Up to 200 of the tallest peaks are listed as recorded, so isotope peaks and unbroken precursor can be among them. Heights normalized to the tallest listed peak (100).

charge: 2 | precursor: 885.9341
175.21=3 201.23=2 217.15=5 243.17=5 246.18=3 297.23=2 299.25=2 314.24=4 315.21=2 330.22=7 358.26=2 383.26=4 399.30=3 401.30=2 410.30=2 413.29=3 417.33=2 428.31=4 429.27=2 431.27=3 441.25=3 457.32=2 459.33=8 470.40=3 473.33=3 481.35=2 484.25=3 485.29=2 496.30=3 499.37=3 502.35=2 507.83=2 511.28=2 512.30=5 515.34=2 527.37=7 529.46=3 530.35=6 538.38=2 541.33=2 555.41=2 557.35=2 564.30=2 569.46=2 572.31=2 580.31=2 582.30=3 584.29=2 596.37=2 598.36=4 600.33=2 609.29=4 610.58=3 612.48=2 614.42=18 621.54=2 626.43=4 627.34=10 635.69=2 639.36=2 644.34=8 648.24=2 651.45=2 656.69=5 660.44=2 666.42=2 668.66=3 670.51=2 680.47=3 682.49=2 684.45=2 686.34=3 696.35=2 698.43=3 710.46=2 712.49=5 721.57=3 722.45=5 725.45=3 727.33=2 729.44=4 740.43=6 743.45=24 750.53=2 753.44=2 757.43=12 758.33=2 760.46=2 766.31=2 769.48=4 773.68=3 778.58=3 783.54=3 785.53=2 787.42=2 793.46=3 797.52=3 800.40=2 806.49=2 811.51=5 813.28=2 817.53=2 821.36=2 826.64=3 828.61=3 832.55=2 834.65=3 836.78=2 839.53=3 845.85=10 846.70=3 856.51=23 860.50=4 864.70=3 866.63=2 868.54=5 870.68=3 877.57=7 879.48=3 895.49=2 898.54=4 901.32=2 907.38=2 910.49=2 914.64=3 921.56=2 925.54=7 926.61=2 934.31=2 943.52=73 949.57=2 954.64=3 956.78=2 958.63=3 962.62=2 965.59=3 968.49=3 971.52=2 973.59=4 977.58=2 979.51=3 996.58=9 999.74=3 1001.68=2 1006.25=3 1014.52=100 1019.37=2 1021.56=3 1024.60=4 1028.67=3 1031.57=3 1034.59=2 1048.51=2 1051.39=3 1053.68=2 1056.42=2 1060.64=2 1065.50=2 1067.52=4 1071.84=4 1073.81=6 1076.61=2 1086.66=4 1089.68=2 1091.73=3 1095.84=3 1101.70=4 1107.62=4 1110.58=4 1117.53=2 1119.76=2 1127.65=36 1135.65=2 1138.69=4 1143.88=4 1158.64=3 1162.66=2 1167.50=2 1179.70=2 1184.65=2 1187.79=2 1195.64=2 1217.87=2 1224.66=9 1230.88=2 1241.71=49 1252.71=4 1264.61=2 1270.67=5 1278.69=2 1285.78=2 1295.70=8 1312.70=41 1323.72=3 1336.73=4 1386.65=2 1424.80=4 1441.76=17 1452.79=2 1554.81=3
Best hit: TDLEANLASLESGSHAR
Posterior probability: 99%
Mods: none; Elemental formula: C72H119N23O29; Calculated mass: 1769.8544 Da; Intensity explained: 54%; Measured neutral mass: 1769.854 Da
Fragment matches:
175.21 → y1
246.18 → y2
383.26 → y3
470.40 → y4
527.37 → y5
614.42 → y6
743.45 → y7
856.51 → y8
943.52 → y9
1014.52 → y10
1127.65 → y11
1241.71 → y12
1312.70 → y13
1441.76 → y14
1554.81 → y15
217.15 → b2
330.22 → b3
459.33 → b4
530.35 → b5
644.34 → b6
757.43 → b7
1028.67 → b10
596.37 → y6-H2O
925.54 → y9-H2O
996.58 → y10-H2O
1110.58 → y11-NH3
1224.66 → y12-NH3
1295.70 → y13-NH3
441.25 → b4-H2O
512.30 → b5-H2O
626.43 → b6-H2O
627.34 → b6-NH3
740.43 → b7-NH3
431.27 → a4
502.35 → a5
729.44 → a7
758.33 → b7 isotope
926.61 → y9-H2O isotope

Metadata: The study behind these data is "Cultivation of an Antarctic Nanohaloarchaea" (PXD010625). Experimental condition: run type: fraction series; organism: Candidatus Nanohaloarchaeum antarcticus with Halorubrum lacusprofundi (enrichment co-culture); material: cells (whole cell protein extract); extract: SDS-PAGE gel slice, in-gel trypsin digest; fraction: gel slice 52-95 kDa. The proteins were cleaved with trypsin. The peptides were measured on Orbitrap Fusion Lumos. Fragment m/z values are accurate only to about 0.5.